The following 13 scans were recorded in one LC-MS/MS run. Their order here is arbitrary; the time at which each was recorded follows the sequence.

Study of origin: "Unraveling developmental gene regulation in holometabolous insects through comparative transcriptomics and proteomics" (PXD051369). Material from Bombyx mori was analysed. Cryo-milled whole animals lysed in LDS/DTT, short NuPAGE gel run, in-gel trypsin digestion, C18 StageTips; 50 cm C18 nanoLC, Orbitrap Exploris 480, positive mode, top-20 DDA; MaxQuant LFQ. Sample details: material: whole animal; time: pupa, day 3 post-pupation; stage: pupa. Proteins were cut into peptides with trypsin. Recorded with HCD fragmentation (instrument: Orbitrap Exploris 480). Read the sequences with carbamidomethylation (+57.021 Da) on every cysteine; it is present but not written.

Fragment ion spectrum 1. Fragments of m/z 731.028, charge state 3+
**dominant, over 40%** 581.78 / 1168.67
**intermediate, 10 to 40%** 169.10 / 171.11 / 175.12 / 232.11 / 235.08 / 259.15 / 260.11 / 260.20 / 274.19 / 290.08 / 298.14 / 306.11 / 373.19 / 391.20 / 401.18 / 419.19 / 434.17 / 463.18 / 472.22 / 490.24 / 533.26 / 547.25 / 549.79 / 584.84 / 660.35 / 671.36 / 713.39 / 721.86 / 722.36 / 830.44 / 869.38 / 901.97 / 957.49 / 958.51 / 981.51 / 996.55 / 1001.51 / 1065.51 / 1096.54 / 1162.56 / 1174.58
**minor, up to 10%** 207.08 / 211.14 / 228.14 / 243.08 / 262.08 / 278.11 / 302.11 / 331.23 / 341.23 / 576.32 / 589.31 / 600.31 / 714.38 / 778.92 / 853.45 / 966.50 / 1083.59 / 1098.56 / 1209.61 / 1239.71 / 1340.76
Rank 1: VCEPSYDTAPLKAENIEVR (0.99)
Marked peaks: 1168.67 is y10, 901.97 is y16^2, 260.11 is b2, 175.12 is y1, 830.44 is y7, 274.19 is y2, 584.84 is y10^2, 957.49 is y17-H2O^2, 463.18 is int PSYD, 232.11 is a2, 853.45 is y15^2, 966.50 is y17^2, 1239.71 is y11, 1340.76 is y12
Elution time: 71.6 minutes

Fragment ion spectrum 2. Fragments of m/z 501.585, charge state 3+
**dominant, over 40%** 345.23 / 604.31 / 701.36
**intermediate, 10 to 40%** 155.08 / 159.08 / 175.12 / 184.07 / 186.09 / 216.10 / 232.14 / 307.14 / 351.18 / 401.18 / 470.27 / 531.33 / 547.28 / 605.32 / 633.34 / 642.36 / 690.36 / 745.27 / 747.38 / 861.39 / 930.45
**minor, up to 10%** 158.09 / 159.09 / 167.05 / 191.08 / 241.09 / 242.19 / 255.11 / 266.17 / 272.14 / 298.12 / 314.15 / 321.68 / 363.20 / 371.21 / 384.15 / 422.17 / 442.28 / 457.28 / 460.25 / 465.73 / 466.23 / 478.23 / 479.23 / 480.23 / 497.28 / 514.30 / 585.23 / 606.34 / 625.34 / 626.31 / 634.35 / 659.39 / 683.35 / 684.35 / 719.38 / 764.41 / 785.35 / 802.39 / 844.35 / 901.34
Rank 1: KISQGQCPGSDGIR (0.99)
Marked peaks: 701.36 is y7, 345.23 is y3, 604.31 is y6, 351.18 is y7^2, 175.12 is y1, 642.36 is b6, 547.28 is y5, 401.18 is int SQGQ, 861.39 is y8, 216.10 is int SQ, 155.08 is int PG, 186.09 is int QG, 460.25 is y4, 625.34 is b6-NH3, 683.35 is y7-H2O, 514.30 is b5, 158.09 is y1-NH3, 802.39 is b7, 242.19 is b2, 457.28 is b4, 497.28 is b5-NH3, 314.15 is int QGQ, 321.68 is b6^2
Elution time: 29.6 minutes

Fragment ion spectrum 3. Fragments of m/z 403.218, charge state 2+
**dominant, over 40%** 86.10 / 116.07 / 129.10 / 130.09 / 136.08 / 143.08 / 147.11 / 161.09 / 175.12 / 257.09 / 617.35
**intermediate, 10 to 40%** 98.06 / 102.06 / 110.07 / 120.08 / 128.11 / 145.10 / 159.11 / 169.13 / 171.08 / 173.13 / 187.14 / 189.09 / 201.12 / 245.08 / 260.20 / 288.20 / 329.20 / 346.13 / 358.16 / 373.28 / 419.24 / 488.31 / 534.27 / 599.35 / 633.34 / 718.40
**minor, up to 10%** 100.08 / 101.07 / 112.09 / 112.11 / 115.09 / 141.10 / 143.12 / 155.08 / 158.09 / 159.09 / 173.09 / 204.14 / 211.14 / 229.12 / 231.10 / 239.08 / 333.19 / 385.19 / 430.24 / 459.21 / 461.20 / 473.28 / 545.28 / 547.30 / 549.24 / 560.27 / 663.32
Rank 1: STEDLLK (0.98)
Marked peaks: 86.10 is immonium L/I, 147.11 is y1, 129.10 is y1-H2O, 161.09 is a2, 130.09 is y1-NH3, 617.35 is y5, 260.20 is y2, 358.16 is int EDL, 488.31 is y4, 102.06 is immonium E, 189.09 is b2, 718.40 is y6, 373.28 is y3, 171.08 is b2-H2O, 599.35 is y5-H2O, 346.13 is int TED, 459.21 is int TEDL
Elution time: 45.0 minutes

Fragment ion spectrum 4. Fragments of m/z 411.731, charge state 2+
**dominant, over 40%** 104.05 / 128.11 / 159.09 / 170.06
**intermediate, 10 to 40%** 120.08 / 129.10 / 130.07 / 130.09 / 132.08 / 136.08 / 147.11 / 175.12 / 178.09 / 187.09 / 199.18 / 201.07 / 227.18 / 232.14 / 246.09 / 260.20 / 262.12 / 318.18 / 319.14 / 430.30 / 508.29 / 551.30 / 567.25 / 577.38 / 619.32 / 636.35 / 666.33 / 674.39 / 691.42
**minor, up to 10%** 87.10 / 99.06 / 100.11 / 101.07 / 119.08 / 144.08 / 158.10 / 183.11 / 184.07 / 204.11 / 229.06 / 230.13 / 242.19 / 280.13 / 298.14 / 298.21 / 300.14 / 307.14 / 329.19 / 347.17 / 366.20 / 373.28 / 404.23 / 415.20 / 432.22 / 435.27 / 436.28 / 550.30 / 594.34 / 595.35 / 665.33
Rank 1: MNFGILK (0.99)
Marked peaks: 104.05 is immonium M, 120.08 is immonium F, 147.11 is y1, 260.20 is y2, 691.42 is y6, 129.10 is y1-H2O, 319.14 is int NFG, 130.09 is y1-NH3, 577.38 is y5, 430.30 is y4, 674.39 is y6-NH3, 246.09 is b2, 318.18 is int FGI, 229.06 is b2-NH3, 432.22 is int NFGI, 373.28 is y3, 242.19 is y2-H2O
Elution time: 79.2 minutes

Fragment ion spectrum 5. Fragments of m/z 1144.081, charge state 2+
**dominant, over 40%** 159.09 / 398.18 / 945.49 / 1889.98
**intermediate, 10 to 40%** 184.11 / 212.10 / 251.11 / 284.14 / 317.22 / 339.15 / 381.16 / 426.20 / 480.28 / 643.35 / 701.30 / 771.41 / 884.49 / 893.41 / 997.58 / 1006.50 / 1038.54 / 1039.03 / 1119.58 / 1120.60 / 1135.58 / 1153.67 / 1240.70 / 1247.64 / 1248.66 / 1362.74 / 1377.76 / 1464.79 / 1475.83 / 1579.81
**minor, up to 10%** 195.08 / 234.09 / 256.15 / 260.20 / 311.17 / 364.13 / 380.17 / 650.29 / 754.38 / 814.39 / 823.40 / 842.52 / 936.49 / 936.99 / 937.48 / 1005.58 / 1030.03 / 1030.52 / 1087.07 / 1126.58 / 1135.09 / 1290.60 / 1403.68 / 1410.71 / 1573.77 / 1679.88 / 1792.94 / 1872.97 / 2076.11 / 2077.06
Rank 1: NPWPNVDSHSGVLLQYYGLK (0.99)
Marked peaks: 159.09 is immonium W, 398.18 is b3, 1889.98 is y17, 945.49 is y17^2, 381.16 is b3-NH3, 1039.03 is y18^2+i, 212.10 is b2, 317.22 is y3, 480.28 is y4, 643.35 is y5, 1240.70 is y11, 1579.81 is y14, 1038.54 is y18^2, 1464.79 is y13, 1135.58 is prec-NH3^2, 997.58 is y8, 184.11 is a2, 771.41 is y6, 884.49 is y7, 1153.67 is y10, 426.20 is int PNVD, 1377.76 is y12, 284.14 is int PW, 1030.03 is y18-NH3^2, 1792.94 is y16, 936.99 is y17-H2O^2+i, 256.15 is int PW-CO, 380.17 is b3-H2O, 1087.07 is y19^2, 260.20 is y2, 195.08 is b2-NH3, 311.17 is int PNV, 936.49 is y17-H2O^2, 650.29 is int PNVDSH, 1135.09 is prec-H2O^2, 1290.60 is b12, 754.38 is y6-NH3, 1403.68 is b13
Elution time: 99.6 minutes

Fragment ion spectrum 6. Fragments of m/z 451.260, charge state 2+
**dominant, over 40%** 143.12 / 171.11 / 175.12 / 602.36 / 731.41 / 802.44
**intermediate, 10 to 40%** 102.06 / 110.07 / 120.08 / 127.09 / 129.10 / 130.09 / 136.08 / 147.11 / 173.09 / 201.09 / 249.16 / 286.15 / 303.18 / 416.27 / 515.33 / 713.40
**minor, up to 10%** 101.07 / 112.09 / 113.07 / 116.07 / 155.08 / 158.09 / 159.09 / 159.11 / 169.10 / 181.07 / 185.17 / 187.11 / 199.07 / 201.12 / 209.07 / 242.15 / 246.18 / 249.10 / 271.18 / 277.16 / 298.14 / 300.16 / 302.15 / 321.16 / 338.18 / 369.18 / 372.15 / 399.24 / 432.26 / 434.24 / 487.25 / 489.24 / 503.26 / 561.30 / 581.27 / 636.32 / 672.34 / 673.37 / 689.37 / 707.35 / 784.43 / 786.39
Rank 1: VAESVLQR (0.99)
Marked peaks: 731.41 is y6, 143.12 is a2, 802.44 is y7, 602.36 is y5, 175.12 is y1, 171.11 is b2, 416.27 is y3, 303.18 is y2, 515.33 is y4, 102.06 is immonium E, 713.40 is y6-H2O, 286.15 is y2-NH3, 201.09 is int AE, 173.09 is int AE-CO, 101.07 is immonium Q, 158.09 is y1-NH3, 399.24 is y3-NH3, 784.43 is y7-H2O, 112.09 is immonium R-NH3, 242.15 is int LQ, 369.18 is b4-H2O, 300.16 is b3, 159.11 is int SV-CO, 187.11 is int SV, 169.10 is int SV-H2O
Elution time: 40.8 minutes

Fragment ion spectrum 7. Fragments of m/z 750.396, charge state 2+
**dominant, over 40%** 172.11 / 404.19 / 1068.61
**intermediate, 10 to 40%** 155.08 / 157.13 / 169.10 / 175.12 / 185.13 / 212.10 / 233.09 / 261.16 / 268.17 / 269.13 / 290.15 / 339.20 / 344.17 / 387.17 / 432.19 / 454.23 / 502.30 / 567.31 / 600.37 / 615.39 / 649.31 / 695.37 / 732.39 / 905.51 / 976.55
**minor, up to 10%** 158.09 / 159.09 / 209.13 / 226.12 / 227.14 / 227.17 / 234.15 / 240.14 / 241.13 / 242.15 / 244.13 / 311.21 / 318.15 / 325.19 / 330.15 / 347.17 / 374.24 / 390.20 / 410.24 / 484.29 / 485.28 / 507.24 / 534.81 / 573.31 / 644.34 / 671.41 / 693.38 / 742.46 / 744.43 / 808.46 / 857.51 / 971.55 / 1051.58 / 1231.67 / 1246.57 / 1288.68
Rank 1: GGPGYPNLEIQLNK (0.99)
Marked peaks: 1068.61 is y9, 404.19 is a5, 269.13 is b4, 432.19 is b5, 212.10 is b3, 454.23 is int PNLE, 502.30 is y4, 695.37 is int PNLEIQ, 261.16 is y2, 615.39 is y5, 567.31 is int PNLEI, 1051.58 is y9-NH3, 744.43 is y6, 534.81 is y9^2, 325.19 is int PNL, 374.24 is y3, 971.55 is y8, 318.15 is int PGY, 241.13 is a4, 485.28 is y4-NH3, 857.51 is y7, 244.13 is y2-NH3, 484.29 is y4-H2O, 1231.67 is y10, 693.38 is y12^2
Probably mixed in: AIAPAVAYAAPAVVSK (2+), giving 185.13 is b2, 234.15 is y2, 600.37 is y6, 671.41 is y7, 905.51 is y9, 976.55 is y10
Elution time: 83.4 minutes

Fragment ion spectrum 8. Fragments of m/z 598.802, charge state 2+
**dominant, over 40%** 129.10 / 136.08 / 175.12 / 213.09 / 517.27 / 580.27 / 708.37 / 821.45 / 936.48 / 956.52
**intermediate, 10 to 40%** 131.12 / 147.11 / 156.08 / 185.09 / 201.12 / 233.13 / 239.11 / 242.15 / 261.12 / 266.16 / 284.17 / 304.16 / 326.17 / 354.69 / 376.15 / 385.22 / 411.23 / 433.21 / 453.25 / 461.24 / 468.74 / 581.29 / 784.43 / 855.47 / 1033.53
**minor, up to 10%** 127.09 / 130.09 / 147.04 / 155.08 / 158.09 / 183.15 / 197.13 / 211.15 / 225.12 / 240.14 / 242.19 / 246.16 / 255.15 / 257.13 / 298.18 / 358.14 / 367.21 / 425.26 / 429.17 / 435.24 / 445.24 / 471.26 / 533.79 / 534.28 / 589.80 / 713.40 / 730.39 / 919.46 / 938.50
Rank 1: YPDIKFEER (0.99)
Marked peaks: 136.08 is immonium Y, 517.27 is y8^2, 708.37 is y5, 936.48 is y7, 580.27 is y4, 213.09 is int PD, 821.45 is y6, 175.12 is y1, 304.16 is y2, 376.15 is b3, 1033.53 is y8, 411.23 is y6^2, 233.13 is a2, 326.17 is int PDI, 468.74 is y7^2, 433.21 is y3, 185.09 is int PD-CO, 261.12 is b2, 354.69 is y5^2, 358.14 is b3-H2O, 242.19 is int IK, 919.46 is y7-NH3, 158.09 is y1-NH3, 589.80 is prec-H2O^2
Elution time: 58.2 minutes

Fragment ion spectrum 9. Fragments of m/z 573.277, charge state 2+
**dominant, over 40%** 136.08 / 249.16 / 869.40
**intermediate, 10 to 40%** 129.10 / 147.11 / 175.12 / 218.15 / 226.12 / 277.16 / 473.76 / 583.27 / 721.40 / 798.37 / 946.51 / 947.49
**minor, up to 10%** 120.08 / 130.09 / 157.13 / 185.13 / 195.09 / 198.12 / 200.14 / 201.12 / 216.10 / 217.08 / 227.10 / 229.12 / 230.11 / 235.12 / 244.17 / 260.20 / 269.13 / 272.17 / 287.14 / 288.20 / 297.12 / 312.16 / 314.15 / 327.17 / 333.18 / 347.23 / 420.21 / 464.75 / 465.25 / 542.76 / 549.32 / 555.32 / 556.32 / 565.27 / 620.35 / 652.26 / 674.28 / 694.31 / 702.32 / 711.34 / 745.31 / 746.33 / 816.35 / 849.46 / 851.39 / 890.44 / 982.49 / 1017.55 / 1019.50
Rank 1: YLASQYSDAK (0.99)
Marked peaks: 136.08 is immonium Y, 249.16 is a2, 869.40 is y8, 129.10 is y1-H2O, 277.16 is b2, 798.37 is y7, 147.11 is y1, 218.15 is y2, 583.27 is y5, 130.09 is y1-NH3, 420.21 is y4, 982.49 is y9, 333.18 is y3, 216.10 is int SQ, 851.39 is y8-H2O, 565.27 is y5-H2O, 287.14 is int ASQ, 711.34 is y6, 201.12 is y2-NH3, 694.31 is y6-NH3, 157.13 is int LA-CO, 269.13 is int ASQ-H2O, 185.13 is int LA
Probably mixed in: KAPQTAAVGFR (2+), giving 175.12 is y1, 200.14 is b2, 620.35 is y6, 721.40 is y7, 849.46 is y8, 946.51 is y9, 1017.55 is y10
Elution time: 38.4 minutes

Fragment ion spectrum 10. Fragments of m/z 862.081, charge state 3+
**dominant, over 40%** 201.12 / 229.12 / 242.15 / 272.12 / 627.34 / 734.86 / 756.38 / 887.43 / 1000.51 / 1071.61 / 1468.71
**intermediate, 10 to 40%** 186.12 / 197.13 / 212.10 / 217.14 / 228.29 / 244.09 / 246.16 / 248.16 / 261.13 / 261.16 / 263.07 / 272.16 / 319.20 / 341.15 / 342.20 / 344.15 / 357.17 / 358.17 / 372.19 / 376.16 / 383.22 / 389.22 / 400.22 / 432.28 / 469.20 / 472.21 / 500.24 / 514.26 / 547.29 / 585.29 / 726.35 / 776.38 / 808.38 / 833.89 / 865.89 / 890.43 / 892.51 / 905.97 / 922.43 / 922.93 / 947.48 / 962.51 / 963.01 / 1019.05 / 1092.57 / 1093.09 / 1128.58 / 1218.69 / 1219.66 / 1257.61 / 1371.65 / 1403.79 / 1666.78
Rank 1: GVDLDQLLDM(ox)PNEQLMELMHAR (0.99)
Marked peaks: 272.12 is b3, 1468.71 is y12, 887.43 is y7, 734.86 is y12^2, 242.15 is int QL, 1000.51 is y8, 229.12 is int DL, 756.38 is y6, 201.12 is int DL-CO, 627.34 is y5, 244.09 is int DQ, 383.22 is y3, 514.26 is y4, 246.16 is y2, 1257.61 is y10, 344.15 is int DLD, 341.15 is int PNE, 808.38 is y13^2, 1371.65 is y11, 342.20 is int LLD, 469.20 is int PNEQ, 726.35 is y12-NH3^2, 922.93 is y15^2+i, 376.16 is int LDM(ox), 263.07 is int DM(ox), 212.10 is int PN, 776.38 is y13-CH4SO^2, 890.43 is y15-CH4SO^2, 500.24 is b5, 922.43 is y15^2, 472.21 is int DLDQ, 833.89 is y14-CH4SO^2, 865.89 is y14^2
Elution time: 113.9 minutes

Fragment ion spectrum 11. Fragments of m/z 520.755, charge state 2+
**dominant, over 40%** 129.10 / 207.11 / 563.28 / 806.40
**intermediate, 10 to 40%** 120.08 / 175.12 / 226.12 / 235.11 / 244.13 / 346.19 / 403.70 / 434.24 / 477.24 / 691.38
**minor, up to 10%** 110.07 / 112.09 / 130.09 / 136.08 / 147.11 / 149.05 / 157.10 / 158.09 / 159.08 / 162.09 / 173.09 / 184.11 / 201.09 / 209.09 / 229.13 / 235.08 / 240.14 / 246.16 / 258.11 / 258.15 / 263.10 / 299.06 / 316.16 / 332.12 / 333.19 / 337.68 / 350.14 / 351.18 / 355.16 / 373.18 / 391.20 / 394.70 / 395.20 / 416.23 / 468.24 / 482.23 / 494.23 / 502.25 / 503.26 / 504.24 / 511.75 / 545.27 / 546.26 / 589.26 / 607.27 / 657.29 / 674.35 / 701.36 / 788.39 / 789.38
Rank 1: SFDKETSAR (0.99)
Marked peaks: 207.11 is a2, 806.40 is y7, 563.28 is y5, 691.38 is y6, 434.24 is y4, 235.11 is b2, 175.12 is y1, 403.70 is y7^2, 346.19 is y6^2, 120.08 is immonium F, 244.13 is int DK, 477.24 is y8^2, 350.14 is b3, 511.75 is prec-H2O^2, 333.19 is y3, 789.38 is y7-NH3, 545.27 is y5-H2O, 337.68 is y6-NH3^2, 158.09 is y1-NH3, 246.16 is y2, 607.27 is b5, 788.39 is y7-H2O, 263.10 is int FD, 229.13 is y2-NH3, 589.26 is b5-H2O, 394.70 is y7-H2O^2, 674.35 is y6-NH3, 468.24 is y8-H2O^2, 546.26 is y5-NH3, 112.09 is immonium R-NH3, 316.16 is y3-NH3, 258.15 is int KE, 395.20 is y7-NH3^2, 240.14 is int KE-H2O, 159.08 is int SA, 416.23 is y4-H2O, 391.20 is int FDK, 332.12 is b3-H2O
Elution time: 20.8 minutes

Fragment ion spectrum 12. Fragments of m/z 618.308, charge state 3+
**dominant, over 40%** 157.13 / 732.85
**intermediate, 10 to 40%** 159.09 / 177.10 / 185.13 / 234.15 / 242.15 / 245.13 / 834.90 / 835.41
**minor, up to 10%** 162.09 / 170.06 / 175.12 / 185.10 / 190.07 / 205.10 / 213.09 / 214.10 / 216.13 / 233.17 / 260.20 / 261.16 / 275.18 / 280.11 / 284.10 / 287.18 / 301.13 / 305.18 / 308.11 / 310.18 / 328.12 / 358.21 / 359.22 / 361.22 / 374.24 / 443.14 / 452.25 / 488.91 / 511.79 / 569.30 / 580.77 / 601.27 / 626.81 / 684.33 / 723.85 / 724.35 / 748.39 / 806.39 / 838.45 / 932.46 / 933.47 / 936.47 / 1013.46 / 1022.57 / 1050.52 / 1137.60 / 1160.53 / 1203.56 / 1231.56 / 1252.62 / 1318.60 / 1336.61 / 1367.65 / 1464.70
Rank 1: AIGFPDDDAIRTEFASK (0.99)
Marked peaks: 157.13 is a2, 732.85 is y13^2, 185.13 is b2, 242.15 is b3, 177.10 is int GF-CO, 234.15 is y2, 835.41 is y15^2+i, 834.90 is y15^2, 245.13 is int FP, 626.81 is y11^2, 1464.70 is y13, 1367.65 is y12, 213.09 is int PD, 305.18 is y3, 1022.57 is y9, 724.35 is y13-H2O^2+i, 443.14 is int PDDD, 452.25 is y4, 328.12 is int PDD, 216.13 is y2-H2O, 723.85 is y13-H2O^2, 684.33 is y12^2, 838.45 is y7, 1252.62 is y11, 1137.60 is y10, 569.30 is y10^2, 806.39 is y14^2, 287.18 is y3-H2O, 511.79 is y9^2, 205.10 is int GF
Elution time: 86.6 minutes

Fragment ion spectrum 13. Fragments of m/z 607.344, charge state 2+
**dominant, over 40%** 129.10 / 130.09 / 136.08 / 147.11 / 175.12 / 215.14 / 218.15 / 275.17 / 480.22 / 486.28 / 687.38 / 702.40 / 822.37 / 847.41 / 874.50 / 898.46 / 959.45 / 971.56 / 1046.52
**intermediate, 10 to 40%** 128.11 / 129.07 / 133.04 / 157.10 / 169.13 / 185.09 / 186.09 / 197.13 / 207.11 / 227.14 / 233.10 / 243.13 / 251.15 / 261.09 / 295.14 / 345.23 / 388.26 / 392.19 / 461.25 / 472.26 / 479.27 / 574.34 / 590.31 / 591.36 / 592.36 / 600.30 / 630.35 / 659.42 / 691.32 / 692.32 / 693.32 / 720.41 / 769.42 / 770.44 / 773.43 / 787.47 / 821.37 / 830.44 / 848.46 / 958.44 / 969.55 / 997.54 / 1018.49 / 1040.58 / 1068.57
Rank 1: LEPSQSVVQVK (0.99)
Marked peaks: 147.11 is y1, 129.10 is y1-H2O, 215.14 is a2, 130.09 is y1-NH3, 486.28 is y9^2, 874.50 is y8, 971.56 is y9, 243.13 is b2, 659.42 is y6, 787.47 is y7, 770.44 is y7-NH3
Probably mixed in: EIVHLQAGQCGNQIGAK (3+), giving 218.15 is y2, 275.17 is y3, 388.26 is y4, 687.38 is y7, 720.41 is b6, 847.41 is y8
Elution time: 51.9 minutes